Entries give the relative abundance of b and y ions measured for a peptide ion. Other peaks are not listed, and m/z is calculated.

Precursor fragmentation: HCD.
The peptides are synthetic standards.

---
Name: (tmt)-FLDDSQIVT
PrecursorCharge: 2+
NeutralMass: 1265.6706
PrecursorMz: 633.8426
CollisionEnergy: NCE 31
mz: [935.4672, 1048.5513, 720.3766, 807.4086, 605.3496, 219.1339, 490.3227, 120.0655, 377.2386]
y: [100, 28, 23, 11, 9, 7, 6, 1, 1]
ann: ["b6", "b7", "b4", "b5", "b3", "y2", "b2", "y1", "b1"]

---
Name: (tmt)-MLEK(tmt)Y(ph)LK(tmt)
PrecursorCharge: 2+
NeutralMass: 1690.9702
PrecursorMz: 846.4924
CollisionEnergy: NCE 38
mz: [361.2107, 376.2757, 474.2948, 603.3373, 489.3598, 960.5953, 732.3895, 666.3906, 545.3273, 1203.6249, 1089.6473, 602.3161, 1316.7090, 480.8013, 1331.7740, 658.8581, 609.8486]
y: [100, 89, 49, 43, 27, 27, 25, 18, 16, 11, 10, 9, 9, 8, 8, 7, 4]
ann: ["b1", "y1", "b2", "b3", "y2", "b4", "y3", "y6(2+)", "y4(2+)", "b5", "y4", "b5(2+)", "b6", "b4(2+)", "y6", "b6(2+)", "y5(2+)"]

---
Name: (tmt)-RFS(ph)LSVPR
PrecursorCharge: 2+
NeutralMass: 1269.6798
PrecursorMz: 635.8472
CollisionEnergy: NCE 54
mz: [175.1190, 272.1717, 386.2713, 458.2722, 533.3397, 571.3562, 371.2401]
y: [100, 64, 30, 9, 7, 5, 4]
ann: ["y1", "y2", "b1", "y4", "b2", "y5", "y3"]

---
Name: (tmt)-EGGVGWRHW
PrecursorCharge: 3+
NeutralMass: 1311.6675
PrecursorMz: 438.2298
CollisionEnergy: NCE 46
mz: [473.2557, 416.2343, 359.2128, 629.3456, 342.1561, 572.3242, 741.3580, 498.2572, 205.0972, 684.3365, 815.4249, 486.2667, 954.4693]
y: [100, 84, 48, 20, 17, 13, 11, 9, 3, 3, 3, 2, 1]
ann: ["b3", "b2", "b1", "b5", "y2", "b4", "y5", "y3", "y1", "y4", "b6", "b7(2+)", "y8"]